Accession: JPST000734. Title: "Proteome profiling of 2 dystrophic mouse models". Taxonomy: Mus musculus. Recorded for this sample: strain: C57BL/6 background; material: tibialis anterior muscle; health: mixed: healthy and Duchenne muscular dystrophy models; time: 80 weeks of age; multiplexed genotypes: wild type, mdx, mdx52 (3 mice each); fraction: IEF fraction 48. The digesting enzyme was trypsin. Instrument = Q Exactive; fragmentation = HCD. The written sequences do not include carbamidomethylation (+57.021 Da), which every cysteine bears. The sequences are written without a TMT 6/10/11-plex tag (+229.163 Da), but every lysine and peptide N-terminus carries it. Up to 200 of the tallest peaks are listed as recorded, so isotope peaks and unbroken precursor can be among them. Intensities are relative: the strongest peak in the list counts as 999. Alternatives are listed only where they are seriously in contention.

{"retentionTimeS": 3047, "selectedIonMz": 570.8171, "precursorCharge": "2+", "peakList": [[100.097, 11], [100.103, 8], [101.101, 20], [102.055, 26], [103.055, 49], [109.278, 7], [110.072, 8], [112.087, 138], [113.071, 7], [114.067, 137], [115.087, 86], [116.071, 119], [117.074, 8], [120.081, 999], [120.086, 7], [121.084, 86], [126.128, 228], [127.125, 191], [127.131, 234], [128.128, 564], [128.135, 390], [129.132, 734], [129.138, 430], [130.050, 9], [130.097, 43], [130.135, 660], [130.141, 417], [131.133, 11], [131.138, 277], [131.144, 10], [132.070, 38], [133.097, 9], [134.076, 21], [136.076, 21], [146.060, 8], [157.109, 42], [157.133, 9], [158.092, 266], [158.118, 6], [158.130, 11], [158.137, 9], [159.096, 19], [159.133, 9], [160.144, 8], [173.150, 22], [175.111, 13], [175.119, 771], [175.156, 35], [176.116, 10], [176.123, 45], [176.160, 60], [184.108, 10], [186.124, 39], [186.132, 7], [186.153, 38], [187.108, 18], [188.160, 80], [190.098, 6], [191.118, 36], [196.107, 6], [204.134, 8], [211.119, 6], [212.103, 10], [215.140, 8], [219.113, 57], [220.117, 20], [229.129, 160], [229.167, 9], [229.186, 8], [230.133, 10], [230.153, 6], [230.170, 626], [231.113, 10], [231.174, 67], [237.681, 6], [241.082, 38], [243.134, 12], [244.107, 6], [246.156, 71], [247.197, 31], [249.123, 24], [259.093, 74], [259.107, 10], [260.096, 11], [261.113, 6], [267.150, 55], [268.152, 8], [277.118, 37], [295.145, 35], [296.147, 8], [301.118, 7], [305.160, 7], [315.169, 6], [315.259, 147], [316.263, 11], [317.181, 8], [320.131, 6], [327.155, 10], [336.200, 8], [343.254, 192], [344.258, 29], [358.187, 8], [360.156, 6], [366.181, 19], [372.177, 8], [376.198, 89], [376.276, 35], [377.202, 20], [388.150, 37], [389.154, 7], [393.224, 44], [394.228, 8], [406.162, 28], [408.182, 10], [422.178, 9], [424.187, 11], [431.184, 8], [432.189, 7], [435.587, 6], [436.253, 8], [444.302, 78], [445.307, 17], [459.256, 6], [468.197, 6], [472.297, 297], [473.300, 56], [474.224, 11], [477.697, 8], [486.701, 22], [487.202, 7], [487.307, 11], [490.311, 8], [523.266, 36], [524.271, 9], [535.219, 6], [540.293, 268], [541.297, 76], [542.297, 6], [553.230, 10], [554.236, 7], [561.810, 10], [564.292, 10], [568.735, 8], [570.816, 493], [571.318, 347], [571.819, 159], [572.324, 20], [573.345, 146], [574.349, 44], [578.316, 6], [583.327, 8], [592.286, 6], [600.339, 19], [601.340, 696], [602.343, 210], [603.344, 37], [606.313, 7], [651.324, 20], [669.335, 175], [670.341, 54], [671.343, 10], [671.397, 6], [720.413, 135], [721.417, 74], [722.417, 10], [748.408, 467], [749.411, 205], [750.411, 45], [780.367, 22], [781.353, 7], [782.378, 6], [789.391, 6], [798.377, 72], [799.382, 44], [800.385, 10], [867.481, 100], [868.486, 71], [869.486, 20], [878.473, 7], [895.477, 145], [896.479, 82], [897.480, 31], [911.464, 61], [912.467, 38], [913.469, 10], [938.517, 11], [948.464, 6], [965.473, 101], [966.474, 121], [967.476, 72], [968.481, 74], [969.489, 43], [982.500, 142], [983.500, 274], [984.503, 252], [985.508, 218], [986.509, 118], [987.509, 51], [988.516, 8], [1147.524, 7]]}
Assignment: LEEFFAR
Probability: 99%
Competing matches: none
Chemical formula: C51[13C]4H82N11[15N]O14
Calculated mass: 1139.6178 Da
Error: +1.6 ppm
Share of listed intensity explained: 81%
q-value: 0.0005
Protein match: Glucose-6-phosphate 1-dehydrogenase X (G6pdx, Q00612)
Residues whose order the peaks leave open: none
Ions assigned: 175.119 -> y1, 246.156 -> y2, 393.224 -> y3, 540.293 -> y4, 669.335 -> y5, 798.377 -> y6, 343.254 -> b1, 472.297 -> b2, 601.340 -> b3, 748.408 -> b4, 895.477 -> b5, 157.109 -> y1-H2O, 158.092 -> y1-NH3, 229.129 -> y2-NH3, 376.198 -> y3-NH3, 523.266 -> y4-NH3, 651.324 -> y5-H2O, 780.367 -> y6-H2O, 781.353 -> y6-NH3, 583.327 -> b3-H2O, 315.259 -> a1, 444.302 -> a2, 573.345 -> a3, 720.413 -> a4, 867.481 -> a5, 561.810 -> p-H2O++, 570.816 -> p++, 191.118 -> internal FA-CO, 219.113 -> internal FA, 241.082 -> internal EE-H2O, 249.123 -> internal EF-CO, 259.093 -> internal EE, 259.107 -> internal EF-H2O, 267.150 -> internal FF-CO, 277.118 -> internal EF, 295.145 -> internal FF, 366.181 -> internal FFA, 388.150 -> internal EEF-H2O, 406.162 -> internal EEF, 424.187 -> internal EFF, 553.230 -> internal EEFF, 102.055 -> immonium E, 112.087 -> immonium R-NH3, 120.081 -> immonium F, 230.170 -> intact tag, 126.128 -> reporter ion, 127.125 -> reporter ion, 127.131 -> reporter ion, 128.128 -> reporter ion, 128.135 -> reporter ion, 129.132 -> reporter ion, 129.138 -> reporter ion, 130.135 -> reporter ion, 130.141 -> reporter ion, 131.133 -> reporter ion, 131.138 -> reporter ion, 131.144 -> reporter ion, 121.084 -> immonium F M+1, 176.123 -> y1 M+1, 220.117 -> internal FA M+1, 230.133 -> y2-NH3 M+1, 231.174 -> intact tag M+1, 260.096 -> internal EE M+1, 268.152 -> internal FF-CO M+1, 296.147 -> internal FF M+1, 316.263 -> a1 M+1, 344.258 -> b1 M+1, 377.202 -> y3-NH3 M+1, 389.154 -> internal EEF-H2O M+1, 394.228 -> y3 M+1, 445.307 -> a2 M+1, 473.300 -> b2 M+1, 524.271 -> y4-NH3 M+1, 541.297 -> y4 M+1, 542.297 -> y4 M+2, 554.236 -> internal EEFF M+1, 571.318 -> p++ M+1, 571.819 -> p++ M+2, 572.324 -> p++ M+3, 574.349 -> a3 M+1, 602.343 -> b3 M+1, 603.344 -> b3 M+2, 670.341 -> y5 M+1, 671.343 -> y5 M+2, 721.417 -> a4 M+1, 722.417 -> a4 M+2, 749.411 -> b4 M+1, 750.411 -> b4 M+2, 799.382 -> y6 M+1, 800.385 -> y6 M+2, 868.486 -> a5 M+1, 869.486 -> a5 M+2, 896.479 -> b5 M+1, 897.480 -> b5 M+2